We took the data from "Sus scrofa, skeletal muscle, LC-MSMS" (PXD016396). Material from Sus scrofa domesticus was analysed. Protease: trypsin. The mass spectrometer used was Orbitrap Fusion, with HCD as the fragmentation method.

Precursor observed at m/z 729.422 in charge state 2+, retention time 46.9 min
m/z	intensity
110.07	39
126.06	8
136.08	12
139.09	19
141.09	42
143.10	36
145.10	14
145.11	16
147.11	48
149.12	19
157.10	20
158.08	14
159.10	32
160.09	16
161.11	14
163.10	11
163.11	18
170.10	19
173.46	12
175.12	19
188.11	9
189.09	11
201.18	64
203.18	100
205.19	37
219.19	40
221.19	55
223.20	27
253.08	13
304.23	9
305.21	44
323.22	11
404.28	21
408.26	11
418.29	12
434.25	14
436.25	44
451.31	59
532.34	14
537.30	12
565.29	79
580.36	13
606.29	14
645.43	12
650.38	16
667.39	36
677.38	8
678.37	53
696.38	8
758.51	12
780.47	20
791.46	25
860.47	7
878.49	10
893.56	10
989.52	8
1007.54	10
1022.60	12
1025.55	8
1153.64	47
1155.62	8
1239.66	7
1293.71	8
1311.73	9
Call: (+304.21)-MELLSEK(+304.21)
Chance of being right: 60%
Alternatives: (+304.21)-MELLESK(+304.21) (confidence 15%)
Peaks accounted for (first sequence): 451.31: y1, 580.36: y2, 667.39: y3, 780.47: y4, 893.56: y5, 1022.60: y6, 436.25: b1, 565.29: b2, 678.37: b3, 791.46: b4, 878.49: b5, 1007.54: b6, 860.47: b5-H2O, 989.52: b6-H2O, 408.26: a1, 537.30: a2, 650.38: a3